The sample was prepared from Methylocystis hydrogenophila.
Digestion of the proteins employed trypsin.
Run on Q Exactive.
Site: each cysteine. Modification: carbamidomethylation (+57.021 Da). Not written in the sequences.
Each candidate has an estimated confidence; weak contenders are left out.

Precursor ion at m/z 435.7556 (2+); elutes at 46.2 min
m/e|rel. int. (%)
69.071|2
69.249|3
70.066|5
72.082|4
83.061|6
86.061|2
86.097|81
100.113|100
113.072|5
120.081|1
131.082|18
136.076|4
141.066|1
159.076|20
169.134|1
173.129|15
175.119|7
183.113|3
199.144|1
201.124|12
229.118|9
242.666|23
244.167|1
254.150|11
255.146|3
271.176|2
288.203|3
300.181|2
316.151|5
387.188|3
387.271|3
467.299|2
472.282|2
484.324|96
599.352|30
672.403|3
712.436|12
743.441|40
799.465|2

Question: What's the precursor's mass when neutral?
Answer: That works out to 869.497 Da: (m/z − 1.00728) × 2.

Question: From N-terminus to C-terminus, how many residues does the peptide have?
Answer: The peptide has 8 residues.

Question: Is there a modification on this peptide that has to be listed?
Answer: No, there is none to report.

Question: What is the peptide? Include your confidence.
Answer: ASLDPVLR
Match confidence: 99%

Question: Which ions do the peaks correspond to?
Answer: {"y1": 175.119, "y2": 288.203, "y3": 387.271, "y4": 484.324, "y4(2+)": 242.666, "y5": 599.352, "y5(2+)": 300.181, "y6": 712.436, "y7": 799.465, "b2": 159.076, "b4": 387.188, "y2-NH3": 271.176, "y4-NH3": 467.299, "b2-H2O": 141.066, "b3-H2O": 254.150, "a2": 131.082, "a3": 244.167, "int. SL-CO": 173.129, "int. SL-H2O": 183.113, "int. SL": 201.124, "int. LD": 229.118, "int. SLD": 316.151, "imm(P)": 70.066, "imm(V)": 72.082, "imm(L/I)": 86.097}

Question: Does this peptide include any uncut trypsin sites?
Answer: Count: 0.

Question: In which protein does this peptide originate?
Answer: Redoxin domain-containing protein (F7D13_04650, A0ABX6EG49, Methylocystis rosea), residues 154 to 161 (shared; other genes: 1).